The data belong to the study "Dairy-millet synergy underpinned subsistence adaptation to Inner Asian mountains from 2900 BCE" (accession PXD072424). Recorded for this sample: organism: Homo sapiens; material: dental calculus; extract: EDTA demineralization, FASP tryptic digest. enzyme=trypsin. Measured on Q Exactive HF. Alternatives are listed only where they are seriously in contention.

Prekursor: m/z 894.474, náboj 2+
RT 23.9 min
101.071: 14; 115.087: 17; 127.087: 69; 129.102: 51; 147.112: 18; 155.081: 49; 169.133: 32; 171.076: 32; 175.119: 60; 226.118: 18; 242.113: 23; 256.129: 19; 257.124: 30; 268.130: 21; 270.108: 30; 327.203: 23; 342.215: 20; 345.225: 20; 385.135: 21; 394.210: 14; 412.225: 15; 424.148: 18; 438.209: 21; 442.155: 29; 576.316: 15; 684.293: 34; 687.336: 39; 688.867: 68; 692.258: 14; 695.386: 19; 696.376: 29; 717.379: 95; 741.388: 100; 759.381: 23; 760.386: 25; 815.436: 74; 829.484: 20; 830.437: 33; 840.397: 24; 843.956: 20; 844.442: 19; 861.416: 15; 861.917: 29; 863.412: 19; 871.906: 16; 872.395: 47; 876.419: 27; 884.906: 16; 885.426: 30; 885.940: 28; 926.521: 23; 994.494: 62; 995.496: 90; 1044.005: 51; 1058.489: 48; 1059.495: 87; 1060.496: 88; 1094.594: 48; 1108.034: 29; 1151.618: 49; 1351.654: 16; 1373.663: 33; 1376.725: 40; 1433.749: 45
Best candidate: TGPVGPQGPAGKP[+15.9949]GPEGLR
Probability correct: 70%
Next best: none
Neutral mass: 1786.933 Da
Peaks accounted for:
175.119: y1
345.225: y3
741.388: y7
1094.594: y11
1151.618: y12
576.316: y12++
1376.725: y14
688.867: y14++
1433.749: y15
717.379: y15++
815.436: y17++
843.956: y18++
256.129: b3
394.210: b5-H2O
226.118: int. GPA
268.130: int. P[+15.9949]GP
101.071: imm(Q)